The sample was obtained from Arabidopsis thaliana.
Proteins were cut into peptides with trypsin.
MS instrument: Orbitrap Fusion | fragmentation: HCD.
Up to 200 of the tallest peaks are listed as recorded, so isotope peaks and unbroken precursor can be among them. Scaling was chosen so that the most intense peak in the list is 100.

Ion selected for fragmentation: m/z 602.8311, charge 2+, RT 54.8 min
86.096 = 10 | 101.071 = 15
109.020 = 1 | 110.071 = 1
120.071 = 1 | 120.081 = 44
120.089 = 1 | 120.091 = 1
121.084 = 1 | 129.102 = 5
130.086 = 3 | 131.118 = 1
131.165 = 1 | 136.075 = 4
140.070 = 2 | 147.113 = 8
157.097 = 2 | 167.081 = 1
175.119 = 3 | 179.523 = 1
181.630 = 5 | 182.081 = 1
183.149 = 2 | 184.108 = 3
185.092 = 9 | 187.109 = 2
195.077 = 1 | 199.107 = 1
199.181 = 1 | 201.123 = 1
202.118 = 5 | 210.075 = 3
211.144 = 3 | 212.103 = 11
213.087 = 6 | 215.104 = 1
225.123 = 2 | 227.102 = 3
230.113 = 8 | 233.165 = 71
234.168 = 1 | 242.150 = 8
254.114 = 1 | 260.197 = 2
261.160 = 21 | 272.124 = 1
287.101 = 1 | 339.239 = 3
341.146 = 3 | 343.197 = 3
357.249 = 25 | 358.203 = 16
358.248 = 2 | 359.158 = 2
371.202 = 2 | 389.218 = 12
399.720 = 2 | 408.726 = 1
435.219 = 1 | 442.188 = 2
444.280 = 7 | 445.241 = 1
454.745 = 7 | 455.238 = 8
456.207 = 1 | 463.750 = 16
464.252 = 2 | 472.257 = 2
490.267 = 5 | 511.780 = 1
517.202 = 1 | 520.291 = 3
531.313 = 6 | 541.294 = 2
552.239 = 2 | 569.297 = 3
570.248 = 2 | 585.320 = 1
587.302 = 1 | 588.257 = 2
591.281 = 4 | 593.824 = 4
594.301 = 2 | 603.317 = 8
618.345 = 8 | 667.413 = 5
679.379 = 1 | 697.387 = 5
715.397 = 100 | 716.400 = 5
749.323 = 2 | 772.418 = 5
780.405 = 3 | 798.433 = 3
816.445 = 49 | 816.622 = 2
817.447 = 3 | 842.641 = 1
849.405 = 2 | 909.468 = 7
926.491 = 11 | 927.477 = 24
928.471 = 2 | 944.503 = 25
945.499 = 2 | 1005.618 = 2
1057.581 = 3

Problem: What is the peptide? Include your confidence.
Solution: FLQTPSSSPLK
Confidence: very strong
Close rivals: none

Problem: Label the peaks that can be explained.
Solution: 147.11 = y(1) | 260.20 = y(2) | 357.25 = y(3) | 444.28 = y(4) | 531.31 = y(5) | 618.35 = y(6) | 715.40 = y(7) | 358.20 = y(7)(2+) | 816.45 = y(8) | 408.73 = y(8)(2+) | 944.50 = y(9) | 1057.58 = y(10) | 261.16 = b(2) | 389.22 = b(3) | 490.27 = b(4) | 129.10 = y(1)-H2O | 130.09 = y(1)-NH3 | 339.24 = y(3)-H2O | 697.39 = y(7)-H2O | 798.43 = y(8)-H2O | 399.72 = y(8)-H2O(2+) | 926.49 = y(9)-H2O | 927.48 = y(9)-NH3 | 463.75 = y(9)-H2O(2+) | 520.29 = y(10)-H2O(2+) | 472.26 = b(4)-H2O | 233.17 = a(2) | 593.82 = p-H2O(2+) | 157.10 = int PS-CO | 167.08 = int PS-H2O | 183.15 = int PL-CO | 185.09 = int PS | 199.11 = int TP | 202.12 = int QT-CO | 211.14 = int PL | 212.10 = int QT-H2O | 230.11 = int QT | 242.15 = int LQ | 254.11 = int PSS-H2O | 272.12 = int PSS | 343.20 = int LQT | 359.16 = int PSSS | 456.21 = int PSSSP | 569.30 = int PSSSPL | 86.10 = imm(L/I) | 101.07 = imm(Q) | 120.08 = imm(F) | 121.08 = imm(F) isotope | 234.17 = a(2) isotope | 464.25 = y(9)-H2O(2+) isotope | 716.40 = y(7) isotope | 817.45 = y(8) isotope | 945.50 = y(9) isotope

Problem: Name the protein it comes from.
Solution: Probable mitochondrial saccharopine dehydrogenase-like oxidoreductase At5g39410 (At5g39410, Q8LGI2), residues 33 to 43.

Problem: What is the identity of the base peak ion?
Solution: It is y(7) at m/z 715.397: the last 7 residues (PSSSPLK), charge 1+.